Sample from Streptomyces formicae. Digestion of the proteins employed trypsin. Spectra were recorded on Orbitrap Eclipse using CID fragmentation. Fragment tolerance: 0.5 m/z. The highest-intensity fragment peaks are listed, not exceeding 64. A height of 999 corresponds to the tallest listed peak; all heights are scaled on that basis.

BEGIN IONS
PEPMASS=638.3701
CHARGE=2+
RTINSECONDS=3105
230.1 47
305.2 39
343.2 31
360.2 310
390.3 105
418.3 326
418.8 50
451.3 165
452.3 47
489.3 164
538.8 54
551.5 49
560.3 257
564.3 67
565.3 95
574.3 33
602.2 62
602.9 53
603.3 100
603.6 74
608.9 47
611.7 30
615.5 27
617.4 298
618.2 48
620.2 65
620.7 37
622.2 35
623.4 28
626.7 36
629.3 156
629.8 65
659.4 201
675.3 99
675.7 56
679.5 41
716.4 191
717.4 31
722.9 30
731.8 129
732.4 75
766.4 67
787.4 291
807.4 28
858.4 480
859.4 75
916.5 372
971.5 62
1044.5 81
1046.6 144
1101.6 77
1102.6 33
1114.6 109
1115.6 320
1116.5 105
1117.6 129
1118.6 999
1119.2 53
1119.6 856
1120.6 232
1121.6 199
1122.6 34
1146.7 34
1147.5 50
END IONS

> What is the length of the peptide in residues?
It contains 10 residues.

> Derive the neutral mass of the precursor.
A neutral mass of 1274.726 Da follows from (m/z − 1.00728) × 2.

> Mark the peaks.
ion	m/z
y3 +QGR	360.2
y6 +GAE	617.4
y9 +AAV	858.4
b1 +(+304.21)-L	418.3
b2 +A	489.3
b4 +AV	659.4
b7 +GAE	916.5
b8 +Q	1044.5
b9 +G	1101.6
y3-NH3	343.2
a1	390.3
b3 or y5	560.3
b5 or y7	716.4
b6 or y8	787.4
prec-H2O++	629.3
y6 iso1	618.2
y9 iso1	859.4
b9 iso1	1102.6

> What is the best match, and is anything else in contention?
(+304.21)-LAAVGAEQGR
Posterior probability: 0.99

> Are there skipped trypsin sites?
No missed cleavages.

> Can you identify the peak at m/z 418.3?
m/z 418.3, ion b1, the first residue (L), charge 1+.

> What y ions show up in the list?
y3, y6 and y9.

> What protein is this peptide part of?
Serine phosphatase RsbU, regulator of sigma subunit (KY5_4162, A0A291QBK4), residues 93 to 102.